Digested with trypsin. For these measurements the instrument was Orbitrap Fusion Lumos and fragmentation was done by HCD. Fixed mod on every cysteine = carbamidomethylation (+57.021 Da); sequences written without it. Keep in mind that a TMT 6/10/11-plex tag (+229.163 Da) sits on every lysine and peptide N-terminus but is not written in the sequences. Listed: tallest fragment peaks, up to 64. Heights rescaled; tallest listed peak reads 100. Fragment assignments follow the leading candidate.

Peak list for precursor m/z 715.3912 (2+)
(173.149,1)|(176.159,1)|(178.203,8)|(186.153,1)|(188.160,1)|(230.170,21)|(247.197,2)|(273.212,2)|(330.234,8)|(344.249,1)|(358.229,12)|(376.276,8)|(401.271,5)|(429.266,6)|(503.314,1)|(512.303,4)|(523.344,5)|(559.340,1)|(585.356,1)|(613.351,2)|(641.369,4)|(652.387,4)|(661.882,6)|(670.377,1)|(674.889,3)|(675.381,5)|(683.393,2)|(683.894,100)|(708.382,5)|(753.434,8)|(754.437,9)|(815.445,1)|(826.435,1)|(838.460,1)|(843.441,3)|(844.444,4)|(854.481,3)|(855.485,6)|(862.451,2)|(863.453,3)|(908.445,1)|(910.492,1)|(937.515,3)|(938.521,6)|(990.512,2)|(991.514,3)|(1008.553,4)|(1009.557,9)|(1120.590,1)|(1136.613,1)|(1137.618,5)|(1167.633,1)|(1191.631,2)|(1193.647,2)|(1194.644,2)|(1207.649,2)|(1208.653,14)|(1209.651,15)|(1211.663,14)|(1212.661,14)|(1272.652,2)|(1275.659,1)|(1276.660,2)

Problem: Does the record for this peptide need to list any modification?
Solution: Yes, record oxidation on M3.

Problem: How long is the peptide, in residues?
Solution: Its length is 8 residues.

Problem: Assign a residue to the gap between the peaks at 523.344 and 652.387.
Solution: A difference of 129.043 is observed; it matches glutamate (E), residue mass 129.043.

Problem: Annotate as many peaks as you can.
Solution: y_1 +K = 376.276, y_2 +F = 523.344, y_3 +E = 652.387, y_4 +T = 753.434, y_5 +T = 854.481, b_1 +Q = 358.229, b_2 +A = 429.266, y_6-CH4SO = 937.515, y_7-CH4SO = 1008.553, b_3-CH4SO = 512.303, b_4-CH4SO = 613.351, b_6-CH4SO = 843.441, b_7-CH4SO = 990.512, a_1 = 330.234, a_2 = 401.271, precursor-CH4SO++ = 683.393, intact tag = 230.170

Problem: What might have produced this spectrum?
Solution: QAM(ox)TTEFK, 99%

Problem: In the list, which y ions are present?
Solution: y1, y2, y3, y4 and y5.

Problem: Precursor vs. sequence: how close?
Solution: Against the calculated m/z of 715.3917, the error is -0.7 ppm.

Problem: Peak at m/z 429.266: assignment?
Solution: That's b_2 at m/z 429.266, in other words the first 2 residues (QA), charge 1+.

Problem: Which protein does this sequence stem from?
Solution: Serine hydroxymethyltransferase, cytosolic (Shmt1, P50431), residues 312 to 319.